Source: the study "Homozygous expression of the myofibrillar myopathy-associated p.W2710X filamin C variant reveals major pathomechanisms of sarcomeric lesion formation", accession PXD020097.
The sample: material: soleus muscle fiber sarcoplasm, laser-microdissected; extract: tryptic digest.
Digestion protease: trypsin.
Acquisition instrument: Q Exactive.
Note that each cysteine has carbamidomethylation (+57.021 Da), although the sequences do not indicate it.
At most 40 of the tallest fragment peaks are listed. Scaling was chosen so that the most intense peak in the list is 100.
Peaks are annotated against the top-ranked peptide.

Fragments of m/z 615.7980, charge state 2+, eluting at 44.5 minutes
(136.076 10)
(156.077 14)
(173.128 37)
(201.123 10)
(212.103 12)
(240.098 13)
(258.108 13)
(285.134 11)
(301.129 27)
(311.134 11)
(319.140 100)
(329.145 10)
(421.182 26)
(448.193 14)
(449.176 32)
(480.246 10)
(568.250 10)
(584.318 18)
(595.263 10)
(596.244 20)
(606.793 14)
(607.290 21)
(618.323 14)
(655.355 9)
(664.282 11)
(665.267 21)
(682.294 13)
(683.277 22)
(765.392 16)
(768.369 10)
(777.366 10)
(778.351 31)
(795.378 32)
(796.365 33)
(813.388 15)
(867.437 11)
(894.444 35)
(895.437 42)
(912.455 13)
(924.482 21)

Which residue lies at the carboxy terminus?
Tyrosine, i.e. Y.

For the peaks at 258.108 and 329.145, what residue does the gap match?
Observed 71.037, residue mass 71.037, matched to alanine (A).

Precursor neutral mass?
1229.581 Da, where the mass equals 2 times (m/z − 1.00728).

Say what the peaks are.
imm(Y) (136.08), int. SL-CO (173.13), int. SL (201.12), b2-H2O (240.10), b2 (258.11), int. HF (285.13), y2-H2O (301.13), b3-H2O (311.13), y2 (319.14), b3 (329.15), b4-H2O (448.19), b4-NH3 (449.18), b5-H2O (595.26), b5-NH3 (596.24), parent-H2O++ (606.79), parent-NH3++ (607.29), y5 (618.32), b6-H2O (682.29), b6-NH3 (683.28), y6 (765.39), b7-H2O (795.38), b7-NH3 (796.37), b7 (813.39), b8-H2O (894.44), b8-NH3 (895.44), b8 (912.46)

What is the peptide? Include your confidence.
- QEAHFSLVHY 99%

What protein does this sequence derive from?
Myosin-6 (Myh6, Q02566), residues 574 to 583; number of other genes with the same peptide: 1.

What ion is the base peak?
The peak at m/z 319.140 is the ion y2, which here means the last 2 residues (HY), charge 1+.

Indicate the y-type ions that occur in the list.
y2, y5 and y6.